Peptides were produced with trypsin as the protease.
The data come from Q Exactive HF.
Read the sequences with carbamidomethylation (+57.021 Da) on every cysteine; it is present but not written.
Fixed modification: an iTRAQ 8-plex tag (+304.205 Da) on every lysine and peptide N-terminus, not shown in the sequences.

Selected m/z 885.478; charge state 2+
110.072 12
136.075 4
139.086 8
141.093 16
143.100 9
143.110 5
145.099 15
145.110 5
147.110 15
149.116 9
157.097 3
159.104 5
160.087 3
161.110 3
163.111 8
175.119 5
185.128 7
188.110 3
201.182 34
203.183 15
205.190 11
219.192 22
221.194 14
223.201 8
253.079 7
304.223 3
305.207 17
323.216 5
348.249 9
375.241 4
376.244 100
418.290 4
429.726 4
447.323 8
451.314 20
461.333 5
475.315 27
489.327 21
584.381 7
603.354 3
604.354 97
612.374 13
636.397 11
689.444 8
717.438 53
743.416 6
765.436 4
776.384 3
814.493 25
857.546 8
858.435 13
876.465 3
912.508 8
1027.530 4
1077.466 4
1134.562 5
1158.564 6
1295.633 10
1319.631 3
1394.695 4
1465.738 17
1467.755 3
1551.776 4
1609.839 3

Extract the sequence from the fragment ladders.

Precursor: m/z 885.478; charge: 2+; neutral mass: 1768.941 Da.

The y ladder begins at 19.018 (water plus a proton) and is read from the C-terminus:
y1 451.314: +432.296 = K(+304.21)
y3 636.397: +185.083 = a gap (could be A + N, or G + Q, in either order)
y4 765.436: +129.039 = E
y5 912.508: +147.072 = F
y6 1027.530: +115.022 = D
y7 1158.564: +131.034 = M
y8 1295.633: +137.069 = H
y9 1394.695: +99.062 = V
Final y -> MH+: 375.25 = A with the terminal +304.21

The b ions, taken from the N-terminus, build up from a proton (1.007):
b1 376.244: +375.237 = A with the terminal +304.21
b2 475.315: +99.071 = V
b3 612.374: +137.059 = H
b4 743.416: +131.042 = M
b5 858.435: +115.019 = D
b7 1134.562: +276.127 = a gap (could be E + F, in either order)
b9 1319.631: +185.069 = a gap (could be A + N, or G + Q, in either order)
From: last b ion; to: whole peptide (MH+ - H2O); difference: 432.31 = K(+304.21)

The steps fix AVHMDFE{185.069}K, where a mass stands for residues that they leave open.

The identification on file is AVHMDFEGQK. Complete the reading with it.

GQ weighs 185.080, for the gap of 185.069.
Calculated mass 1768.939 Da; observed 1768.941 Da.

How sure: confident
Assigned peaks: 451.314 y1+; 636.397 y3+; 765.436 y4+; 912.508 y5+; 1027.530 y6+; 1158.564 y7+; 1295.633 y8+; 1394.695 y9+; 376.244 b1+; 475.315 b2+; 612.374 b3+; 743.416 b4+; 858.435 b5+; 429.726 b5++; 1134.562 b7+; 1319.631 b9+; 348.249 a1+; 447.323 a2+; 584.381 a3+; 876.465 precursor-H2O++; 110.072 H immonium